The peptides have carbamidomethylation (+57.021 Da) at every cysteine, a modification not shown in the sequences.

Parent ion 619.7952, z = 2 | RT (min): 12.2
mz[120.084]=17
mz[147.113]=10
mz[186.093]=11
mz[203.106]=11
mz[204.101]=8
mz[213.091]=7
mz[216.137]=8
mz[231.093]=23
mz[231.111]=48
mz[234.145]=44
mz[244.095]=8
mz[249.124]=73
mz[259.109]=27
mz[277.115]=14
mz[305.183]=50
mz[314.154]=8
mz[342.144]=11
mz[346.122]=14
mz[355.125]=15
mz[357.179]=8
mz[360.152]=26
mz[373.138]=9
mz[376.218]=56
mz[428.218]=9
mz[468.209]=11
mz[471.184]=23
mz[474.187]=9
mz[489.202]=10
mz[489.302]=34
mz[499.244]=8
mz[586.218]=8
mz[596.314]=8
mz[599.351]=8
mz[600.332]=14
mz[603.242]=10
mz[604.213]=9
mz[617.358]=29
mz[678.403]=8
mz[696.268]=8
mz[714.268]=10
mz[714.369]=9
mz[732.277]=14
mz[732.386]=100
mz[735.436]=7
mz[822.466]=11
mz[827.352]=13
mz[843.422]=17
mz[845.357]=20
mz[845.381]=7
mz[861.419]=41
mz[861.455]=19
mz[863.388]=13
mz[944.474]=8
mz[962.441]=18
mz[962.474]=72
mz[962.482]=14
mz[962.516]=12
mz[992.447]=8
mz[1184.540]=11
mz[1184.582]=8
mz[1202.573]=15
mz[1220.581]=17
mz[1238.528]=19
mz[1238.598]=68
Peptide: EFTEDQLAASK
ID confidence: confident, 99%
Mods: none; Precursor mass error: -5.5 ppm; Intensity explained: 54%; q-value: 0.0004; Neutral mass: 1237.576 Da
Labelled peaks: Imm-F (120.084), y1 (147.113), y2-H2O (216.137), y2 (234.145), a2 (249.124), b2-H2O (259.109), b2 (277.115), y3 (305.183), internal TED (346.122), internal DQL (357.179), b3-H2O (360.152), y4 (376.218), b4-H2O (489.202), y5 (489.302), y6-H2O (599.351), y6-NH3 (600.332), y6 (617.358), y7-H2O (714.369), b6-H2O (732.277), y7 (732.386), y8-H2O (843.422), b7-H2O (845.357), y8 (861.419), b7 (863.388), y9-H2O (944.474), y9 (962.482)

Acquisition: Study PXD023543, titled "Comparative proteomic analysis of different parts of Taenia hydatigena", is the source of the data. The origin of the sample is Taenia hydatigena. Digestion protease: trypsin. Instrument: TripleTOF 5600.